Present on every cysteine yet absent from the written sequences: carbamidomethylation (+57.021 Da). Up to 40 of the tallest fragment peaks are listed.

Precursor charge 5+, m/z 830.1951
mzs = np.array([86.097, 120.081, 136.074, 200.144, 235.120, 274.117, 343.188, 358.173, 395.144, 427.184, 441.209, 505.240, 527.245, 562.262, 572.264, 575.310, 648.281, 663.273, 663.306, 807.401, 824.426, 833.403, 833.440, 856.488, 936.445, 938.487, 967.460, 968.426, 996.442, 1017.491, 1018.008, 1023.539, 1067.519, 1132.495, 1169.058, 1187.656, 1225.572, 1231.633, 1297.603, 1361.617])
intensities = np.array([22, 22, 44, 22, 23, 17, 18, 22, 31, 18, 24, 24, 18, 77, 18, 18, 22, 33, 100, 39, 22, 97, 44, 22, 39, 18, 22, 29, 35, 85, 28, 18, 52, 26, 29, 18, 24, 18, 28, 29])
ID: CPHPLTFDVNNPLHLDYVMAAANLFAQTYGLTGSQDR (confidence 0.90)
Modified residues: only the fixed ones
Monoisotopic mass: 4145.9728 Da
Intensity explained: 49%
Backbone bonds with an ion: 9 of 36
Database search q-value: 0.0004
Observed mass: 4145.939 Da
Peak labels:
ion	m/z
imm. L/I	86.10
imm. F	120.08
imm. Y	136.07
int. PH	235.12
b3	395.14
y4	505.24
y5	562.26
y6	663.31
y8	833.40
b8	968.43
b17^2	1017.49
b9	1067.52
y11	1225.57

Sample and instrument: The sample material stems from Homo sapiens. Protease for the digest: trypsin. Measured on TripleTOF 5600.